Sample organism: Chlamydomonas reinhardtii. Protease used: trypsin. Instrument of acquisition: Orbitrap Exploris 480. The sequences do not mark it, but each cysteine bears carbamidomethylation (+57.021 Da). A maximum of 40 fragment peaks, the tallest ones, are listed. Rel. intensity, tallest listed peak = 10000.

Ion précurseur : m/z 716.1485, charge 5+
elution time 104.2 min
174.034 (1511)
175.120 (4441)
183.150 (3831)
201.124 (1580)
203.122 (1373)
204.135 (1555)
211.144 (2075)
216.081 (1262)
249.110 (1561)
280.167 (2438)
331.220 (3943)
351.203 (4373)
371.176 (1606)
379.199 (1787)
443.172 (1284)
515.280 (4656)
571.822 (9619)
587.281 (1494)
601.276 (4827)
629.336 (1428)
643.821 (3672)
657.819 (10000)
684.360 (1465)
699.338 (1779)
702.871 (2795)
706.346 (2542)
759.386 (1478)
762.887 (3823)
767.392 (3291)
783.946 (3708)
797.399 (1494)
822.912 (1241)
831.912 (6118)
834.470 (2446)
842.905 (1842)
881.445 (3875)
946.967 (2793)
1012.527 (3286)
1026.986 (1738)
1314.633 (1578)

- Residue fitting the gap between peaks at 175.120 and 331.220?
  They sit 156.100 apart, and that matches arginine (R) (residue mass 156.101).

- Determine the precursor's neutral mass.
  The value is 3575.706 Da, the product of (m/z − 1.00728) and 5.

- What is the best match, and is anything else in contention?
  KLDNCKPCGGAIPLCMVEEFDLPMEIIDRR
Estimated confidence: 0.99

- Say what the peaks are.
  y1 175.12 | IP-CO internal 183.15 | IP internal 211.14 | y4^2+ 280.17 | y2 331.22 | PLC internal 371.18 | PCGGA internal 443.17 | y8^2+ 515.28 | y9^2+ 571.82 | b11^2+ 601.28 | y10^2+ 629.34 | b12^2+ 657.82 | PMEIID internal 699.34 | y11^2+ 702.87 | b13^2+ 706.35 | b6 759.39 | b14^2+ 762.89 | y12^2+ 767.39 | y13-H2O^2+ 822.91 | y13^2+ 831.91 | b15^2+ 842.91 | y14^2+ 881.45 | y15^2+ 946.97 | y8-NH3 1012.53 | y16^2+ 1026.99 | b12 1314.63

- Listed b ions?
  b6, b11, b12, b13, b14 and b15.

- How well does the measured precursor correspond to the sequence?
  The calculated m/z is 716.1486, so the error is -0.2 ppm.

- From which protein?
  Geranylgeranyl diphosphate reductase, chloroplastic (CHLRE_01g050950v5, A8HNE8), residues 111 to 140.